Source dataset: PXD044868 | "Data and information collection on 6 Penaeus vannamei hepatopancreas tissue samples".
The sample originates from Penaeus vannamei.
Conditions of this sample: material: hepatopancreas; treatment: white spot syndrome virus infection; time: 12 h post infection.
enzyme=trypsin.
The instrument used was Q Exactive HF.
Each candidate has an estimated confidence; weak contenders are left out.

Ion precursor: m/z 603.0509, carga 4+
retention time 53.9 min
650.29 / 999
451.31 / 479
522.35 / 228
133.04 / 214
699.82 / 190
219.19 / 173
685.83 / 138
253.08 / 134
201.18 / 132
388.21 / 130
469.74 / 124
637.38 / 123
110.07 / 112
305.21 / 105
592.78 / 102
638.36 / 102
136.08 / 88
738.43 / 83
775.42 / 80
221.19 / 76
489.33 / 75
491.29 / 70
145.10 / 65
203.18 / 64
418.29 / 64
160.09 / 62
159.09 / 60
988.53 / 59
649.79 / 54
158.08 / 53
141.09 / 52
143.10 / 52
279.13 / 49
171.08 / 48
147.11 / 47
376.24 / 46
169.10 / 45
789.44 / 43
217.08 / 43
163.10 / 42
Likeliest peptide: (itraq8)-WFHYMN(deam)DVLC(cam)TDAK(itraq8)
Match probability: 0.95
PTMs: an iTRAQ 8-plex tag on the N-terminus, deamidation on N6, carbamidomethylation on C10 and an iTRAQ 8-plex tag on K14 | Theoretical neutral mass: 2408.1754 Da | Mass error: -0.4 ppm | Backbone bonds with an ion: 11 of 13 | Observed mass: 2408.174 Da
Annotation: Imm-H at 110.07 | Imm-C(cam) at 133.04 | Imm-Y at 136.08 | Imm-W at 159.09 | internal TD at 217.08 | b3(2+) at 388.21 | y1 at 451.31 | b4(2+) at 469.74 | b1 at 491.29 | y2 at 522.35 | b6(2+) at 592.78 | y3 at 637.38 | b2 at 638.36 | b7(2+) at 650.29 | b8(2+) at 699.82 | y4 at 738.43 | b3 at 775.42